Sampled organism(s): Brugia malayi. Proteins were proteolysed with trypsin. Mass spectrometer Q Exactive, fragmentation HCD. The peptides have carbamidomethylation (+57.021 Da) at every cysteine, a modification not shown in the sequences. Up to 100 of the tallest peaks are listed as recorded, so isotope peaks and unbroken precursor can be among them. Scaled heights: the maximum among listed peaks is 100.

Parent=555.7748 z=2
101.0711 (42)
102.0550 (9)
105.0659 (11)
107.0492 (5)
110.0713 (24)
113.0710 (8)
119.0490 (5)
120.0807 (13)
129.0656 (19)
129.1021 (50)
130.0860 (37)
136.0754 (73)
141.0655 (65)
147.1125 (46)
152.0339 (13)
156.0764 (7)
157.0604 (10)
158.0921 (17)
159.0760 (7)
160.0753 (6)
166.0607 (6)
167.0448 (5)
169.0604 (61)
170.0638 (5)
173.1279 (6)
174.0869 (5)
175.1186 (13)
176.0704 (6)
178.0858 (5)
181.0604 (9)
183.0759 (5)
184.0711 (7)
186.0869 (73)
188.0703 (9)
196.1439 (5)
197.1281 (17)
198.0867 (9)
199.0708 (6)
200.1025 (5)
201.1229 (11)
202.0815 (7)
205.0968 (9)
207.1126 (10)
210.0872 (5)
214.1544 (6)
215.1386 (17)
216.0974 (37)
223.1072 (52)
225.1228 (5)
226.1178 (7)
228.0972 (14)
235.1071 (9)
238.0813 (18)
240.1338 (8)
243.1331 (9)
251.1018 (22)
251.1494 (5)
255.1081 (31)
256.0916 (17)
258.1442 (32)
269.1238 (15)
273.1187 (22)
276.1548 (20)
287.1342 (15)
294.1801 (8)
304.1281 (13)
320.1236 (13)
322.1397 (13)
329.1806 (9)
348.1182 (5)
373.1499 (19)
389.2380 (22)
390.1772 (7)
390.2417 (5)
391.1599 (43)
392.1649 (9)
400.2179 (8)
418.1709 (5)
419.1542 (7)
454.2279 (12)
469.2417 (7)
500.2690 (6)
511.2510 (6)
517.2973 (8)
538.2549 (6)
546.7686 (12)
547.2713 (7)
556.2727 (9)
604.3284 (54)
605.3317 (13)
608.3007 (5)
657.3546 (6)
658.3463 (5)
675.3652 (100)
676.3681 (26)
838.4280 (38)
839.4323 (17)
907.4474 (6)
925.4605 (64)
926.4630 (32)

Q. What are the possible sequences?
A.
#1 ANSYASQLEK (99%)

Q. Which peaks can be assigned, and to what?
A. 101.0711 immonium Q, 102.0550 immonium E, 129.1021 y1-H2O, 130.0860 y1-NH3, 136.0754 immonium Y, 141.0655 internal-AS-H2O, 147.1125 y1, 158.0921 a2, 159.0760 internal-AS, 169.0604 b2-NH3, 170.0638 b2-NH3 isotope, 174.0869 internal-NS-CO, 184.0711 internal-NS-H2O, 186.0869 b2, 198.0867 internal-SQ-H2O, 202.0815 internal-NS, 207.1126 internal-YA-CO, 215.1386 internal-LE-CO, 216.0974 internal-SQ, 223.1072 internal-SY-CO, 225.1228 internal-LE-H2O, 235.1071 internal-YA, 243.1331 internal-LE, 251.1018 internal-SY, 255.1081 b3-H2O, 256.0916 b3-NH3, 258.1442 y2-H2O, 269.1238 internal-ASQ-H2O, 273.1187 b3, 276.1548 y2, 287.1342 internal-ASQ, 304.1281 internal-SYA-H2O, 322.1397 internal-SYA, 329.1806 y6-H2O^2+, 389.2380 y3, 390.2417 y3 isotope, 400.2179 internal-ASQL, 418.1709 b4-H2O, 419.1542 b4-NH3, 454.2279 y8-H2O^2+, 500.2690 y4-NH3, 511.2510 y9-H2O^2+, 517.2973 y4, 546.7686 prec-H2O^2+, 547.2713 prec-H2O^2+ isotope, 604.3284 y5, 605.3317 y5 isotope, 657.3546 y6-H2O, 675.3652 y6, 676.3681 y6 isotope, 838.4280 y7, 839.4323 y7 isotope, 907.4474 y8-H2O, 925.4605 y8, 926.4630 y8 isotope